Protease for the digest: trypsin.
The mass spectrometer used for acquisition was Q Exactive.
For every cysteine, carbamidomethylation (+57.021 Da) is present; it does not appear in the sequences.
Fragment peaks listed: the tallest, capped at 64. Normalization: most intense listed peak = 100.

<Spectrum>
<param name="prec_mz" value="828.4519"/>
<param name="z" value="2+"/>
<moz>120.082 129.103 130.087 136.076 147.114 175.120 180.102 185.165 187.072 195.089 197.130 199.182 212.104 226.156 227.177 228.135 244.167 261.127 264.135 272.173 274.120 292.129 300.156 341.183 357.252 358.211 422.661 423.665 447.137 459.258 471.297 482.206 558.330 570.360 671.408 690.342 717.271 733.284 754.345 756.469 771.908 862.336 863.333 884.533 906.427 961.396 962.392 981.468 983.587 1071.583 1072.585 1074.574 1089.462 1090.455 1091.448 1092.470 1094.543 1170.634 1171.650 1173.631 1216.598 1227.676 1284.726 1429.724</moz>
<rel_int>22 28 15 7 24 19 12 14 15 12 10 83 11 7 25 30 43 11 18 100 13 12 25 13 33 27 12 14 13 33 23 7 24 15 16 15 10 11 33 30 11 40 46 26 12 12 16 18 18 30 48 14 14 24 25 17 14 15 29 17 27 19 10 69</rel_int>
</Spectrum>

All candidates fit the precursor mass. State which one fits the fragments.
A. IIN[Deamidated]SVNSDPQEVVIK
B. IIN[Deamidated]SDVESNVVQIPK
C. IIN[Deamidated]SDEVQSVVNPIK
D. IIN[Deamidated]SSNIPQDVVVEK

Answer: C
Matched b and y ion counts: 5 for A, 8 for B, 11 for C and 5 for D.

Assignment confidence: good
Not ruled out: IIN[Deamidated]SDEVQSVVNIPK | speculative
Assigned peaks for the leading candidate:
- y1, 147.114
- y3, 357.252
- y4, 471.297
- y5, 570.360
- y7, 756.469
- y8, 884.533
- y9, 983.587
- y11, 1227.676
- y13, 1429.724
- y14^2, 771.908
- b2, 227.177
- y1-H2O, 129.103
- y1-NH3, 130.087
- a2, 199.182
- int(N[Deamidated]SDE), 447.137